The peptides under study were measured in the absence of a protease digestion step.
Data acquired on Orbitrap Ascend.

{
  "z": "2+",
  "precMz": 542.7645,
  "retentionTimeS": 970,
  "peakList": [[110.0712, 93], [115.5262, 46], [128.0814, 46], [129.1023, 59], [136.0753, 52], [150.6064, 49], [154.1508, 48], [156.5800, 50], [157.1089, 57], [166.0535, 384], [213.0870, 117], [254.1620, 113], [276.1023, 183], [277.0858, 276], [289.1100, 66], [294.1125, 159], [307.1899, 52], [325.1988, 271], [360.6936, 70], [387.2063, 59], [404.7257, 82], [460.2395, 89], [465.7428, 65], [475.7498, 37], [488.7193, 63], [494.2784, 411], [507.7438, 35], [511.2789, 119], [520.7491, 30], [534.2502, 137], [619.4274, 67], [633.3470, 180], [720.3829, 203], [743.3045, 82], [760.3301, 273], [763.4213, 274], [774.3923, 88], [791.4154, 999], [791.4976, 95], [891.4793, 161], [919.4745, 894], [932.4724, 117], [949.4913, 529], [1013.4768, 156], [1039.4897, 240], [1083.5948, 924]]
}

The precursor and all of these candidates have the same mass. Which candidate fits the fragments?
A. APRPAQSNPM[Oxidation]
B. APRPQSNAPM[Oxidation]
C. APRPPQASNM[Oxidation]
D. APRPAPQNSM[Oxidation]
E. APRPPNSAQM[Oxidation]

E, peptide APRPPNSAQM[Oxidation]. b and y ions matched: 6 for A, 6 for B, 6 for C, 6 for D and 11 for E.

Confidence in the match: 0.99
Peak labels: 166.05: y1, 294.11: y2, 760.33: y7, 1013.48: y9, 325.20: b3, 633.35: b6, 720.38: b7, 360.69: b7++, 791.42: b8, 919.47: b9, 460.24: b9++, 276.10: y2-H2O, 277.09: y2-NH3, 743.30: y7-NH3, 949.49: y9-CH4SO, 307.19: b3-H2O, 774.39: b8-NH3, 387.21: b8-H2O++, 763.42: a8, 891.48: a9, 534.25: precursor-NH3++, 254.16: int. PR